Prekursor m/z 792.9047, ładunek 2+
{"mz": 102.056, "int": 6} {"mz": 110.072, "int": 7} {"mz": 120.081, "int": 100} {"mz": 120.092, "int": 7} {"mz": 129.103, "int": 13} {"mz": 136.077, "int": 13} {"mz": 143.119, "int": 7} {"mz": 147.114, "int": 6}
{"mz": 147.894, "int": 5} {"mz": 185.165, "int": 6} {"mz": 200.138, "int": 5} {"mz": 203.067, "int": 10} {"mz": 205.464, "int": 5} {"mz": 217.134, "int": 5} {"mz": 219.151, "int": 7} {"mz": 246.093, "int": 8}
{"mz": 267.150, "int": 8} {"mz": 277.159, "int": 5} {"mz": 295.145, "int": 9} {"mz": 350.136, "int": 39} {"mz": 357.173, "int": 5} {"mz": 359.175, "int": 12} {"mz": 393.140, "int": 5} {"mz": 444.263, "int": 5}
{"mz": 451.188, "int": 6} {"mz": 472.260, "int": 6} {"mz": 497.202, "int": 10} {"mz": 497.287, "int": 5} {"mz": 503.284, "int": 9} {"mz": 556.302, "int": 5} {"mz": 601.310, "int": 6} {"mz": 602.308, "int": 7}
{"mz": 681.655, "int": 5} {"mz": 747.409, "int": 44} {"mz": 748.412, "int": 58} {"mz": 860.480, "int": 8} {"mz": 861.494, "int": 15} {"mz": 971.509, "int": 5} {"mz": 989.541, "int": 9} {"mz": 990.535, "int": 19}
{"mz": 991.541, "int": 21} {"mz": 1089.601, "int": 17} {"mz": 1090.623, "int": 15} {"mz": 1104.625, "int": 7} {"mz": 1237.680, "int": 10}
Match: SDFFVEIPFGGIEK
Conf.: confident, 99%
Modified residues: none; Error: +4.8 ppm; Matched intensity: 50%; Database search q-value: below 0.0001; Protein: rRNA methyltransferase 1, mitochondrial (MRM1, P25270); Protein's organism: Saccharomyces cerevisiae; Observed mass: 1583.795 Da; Residues whose order the peaks leave open: S1-D2, P8-F9, G10-E13
Annotation:
m/z 120.081: imm F
m/z 747.409: y7
m/z 350.136: b3
m/z 129.103: y1-H2O
m/z 359.175: int. PFGG
m/z 203.067: b2
m/z 497.202: b4
m/z 295.145: int. FF
m/z 989.541: y9
m/z 503.284: y5
m/z 267.150: int. FF-CO
m/z 860.480: y8
m/z 147.114: y1
m/z 102.056: imm E
m/z 472.260: int. PFGGI
m/z 971.509: y9-H2O

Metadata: The sample was taken from Saccharomyces cerevisiae. Sample conditions: material: mitochondria; genotype: wild type; method: Orbitrap Exploris 480, DDA positive mode. Peptides were produced with trypsin as the protease. Fragmented by HCD.